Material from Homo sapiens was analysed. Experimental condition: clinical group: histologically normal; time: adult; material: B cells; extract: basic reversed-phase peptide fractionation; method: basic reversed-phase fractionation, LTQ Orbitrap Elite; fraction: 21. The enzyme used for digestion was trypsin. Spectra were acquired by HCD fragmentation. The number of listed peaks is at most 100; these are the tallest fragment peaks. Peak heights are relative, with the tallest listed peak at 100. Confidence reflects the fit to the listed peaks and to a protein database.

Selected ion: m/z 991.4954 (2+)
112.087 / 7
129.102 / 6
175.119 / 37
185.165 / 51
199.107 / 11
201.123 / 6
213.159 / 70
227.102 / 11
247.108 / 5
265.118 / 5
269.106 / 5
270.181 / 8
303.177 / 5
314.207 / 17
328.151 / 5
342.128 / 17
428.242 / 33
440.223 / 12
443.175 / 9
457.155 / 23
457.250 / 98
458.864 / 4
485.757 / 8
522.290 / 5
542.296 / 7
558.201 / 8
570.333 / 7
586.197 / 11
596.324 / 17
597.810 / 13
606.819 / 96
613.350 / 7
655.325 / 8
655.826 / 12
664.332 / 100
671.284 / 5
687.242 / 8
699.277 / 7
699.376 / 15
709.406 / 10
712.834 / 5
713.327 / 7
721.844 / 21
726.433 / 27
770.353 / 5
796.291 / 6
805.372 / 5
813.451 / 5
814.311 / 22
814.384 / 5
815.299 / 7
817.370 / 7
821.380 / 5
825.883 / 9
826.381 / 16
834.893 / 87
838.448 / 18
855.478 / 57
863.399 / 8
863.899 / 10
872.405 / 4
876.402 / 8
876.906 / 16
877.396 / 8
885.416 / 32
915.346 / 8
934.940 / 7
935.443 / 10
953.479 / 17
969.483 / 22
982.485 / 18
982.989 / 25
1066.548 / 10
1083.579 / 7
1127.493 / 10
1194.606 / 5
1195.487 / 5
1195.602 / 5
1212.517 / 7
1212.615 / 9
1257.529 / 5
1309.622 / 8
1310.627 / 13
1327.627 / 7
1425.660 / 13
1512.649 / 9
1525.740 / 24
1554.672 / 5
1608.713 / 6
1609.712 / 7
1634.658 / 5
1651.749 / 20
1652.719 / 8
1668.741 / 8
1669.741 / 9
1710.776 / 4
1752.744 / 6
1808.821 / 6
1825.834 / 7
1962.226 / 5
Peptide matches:
  LVTPEDDELDELRPGQR	high, 99%
PTMs: none
Elemental formula: C83H136N24O32
Theoretical neutral mass: 1980.9752 Da
Error: +0.5 ppm
Matched intensity: 72%
Protein's organism: Homo sapiens
Assignments: 664.332 y11²⁺ | 457.250 y4 | 606.819 y10²⁺ | 834.893 y14²⁺ | 213.159 b2 | 855.478 y7 | 185.165 a2 | 175.119 y1 | 885.416 y15²⁺ | 726.433 y6 | 982.989 prec-H2O²⁺ M+1 | 1525.740 b13 | 457.155 int PEDD | 721.844 y12²⁺ | 1651.749 y14-NH3 | 982.485 prec-H2O²⁺ | 838.448 y7-NH3 | 314.207 b3 | 596.324 y5-NH3 | 342.128 int PED | 953.479 y8-NH3 | 876.906 y15-NH3²⁺ | 826.381 y14-NH3²⁺ | 597.810 y10-H2O²⁺ | 1310.627 y11-NH3 | 1425.660 y12-NH3 | 440.223 y4-NH3 | 227.102 int PE | 586.197 int PEDDE | 199.107 int TP | 709.406 y6-NH3 | 443.175 int TPED | 825.883 y14-H2O²⁺ | 655.325 b6 | 485.757 y8²⁺ | 613.350 y5 | 542.296 y9²⁺ | 699.277 int PEDDEL | 112.087 immonium R-NH3 | 1083.579 y9 | 713.327 y12-NH3²⁺ | 201.123 int VT | 1195.602 y10-NH3 | 522.290 b5-H2O | 303.177 y2 | 770.353 b7 | 712.834 y12-H2O²⁺ | 328.151 int TPE